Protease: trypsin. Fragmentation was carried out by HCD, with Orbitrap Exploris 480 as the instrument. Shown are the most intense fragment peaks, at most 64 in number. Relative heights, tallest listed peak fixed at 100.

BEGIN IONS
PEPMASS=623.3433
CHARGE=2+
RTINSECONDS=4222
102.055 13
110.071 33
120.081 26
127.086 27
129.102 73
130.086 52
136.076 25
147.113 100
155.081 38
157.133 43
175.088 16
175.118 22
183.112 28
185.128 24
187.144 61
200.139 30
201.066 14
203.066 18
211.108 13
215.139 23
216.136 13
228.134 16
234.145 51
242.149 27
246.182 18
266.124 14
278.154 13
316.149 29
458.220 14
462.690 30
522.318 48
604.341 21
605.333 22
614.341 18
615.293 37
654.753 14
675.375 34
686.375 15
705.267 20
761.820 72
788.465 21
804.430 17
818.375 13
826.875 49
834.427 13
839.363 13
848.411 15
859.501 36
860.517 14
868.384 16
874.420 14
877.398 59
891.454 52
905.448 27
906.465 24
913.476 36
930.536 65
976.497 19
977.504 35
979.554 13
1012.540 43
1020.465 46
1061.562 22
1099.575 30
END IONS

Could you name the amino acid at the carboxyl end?
K, lysine.

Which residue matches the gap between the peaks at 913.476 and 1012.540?
Gap: 99.064 | Match: valine (V) | Residue mass: 99.068

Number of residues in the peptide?
12 residues.

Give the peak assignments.
147.113 (y1), 234.145 (y2), 675.375 (y6), 788.465 (y7), 859.501 (y8), 930.536 (y9), 522.318 (y10^2), 203.066 (b2), 316.149 (b3), 458.220 (b5), 913.476 (b9), 1012.540 (b10), 1099.575 (b11), 129.102 (y1-H2O), 130.086 (y1-NH3), 216.136 (y2-H2O), 614.341 (precursor-H2O^2), 102.055 (imm. E)

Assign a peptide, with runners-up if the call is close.
SDIAAIRGEVSK - 0.99

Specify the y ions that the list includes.
y1, y2, y6, y7, y8, y9 and y10.

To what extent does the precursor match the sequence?
theoretical_mz=623.3435; error=-0.3 ppm.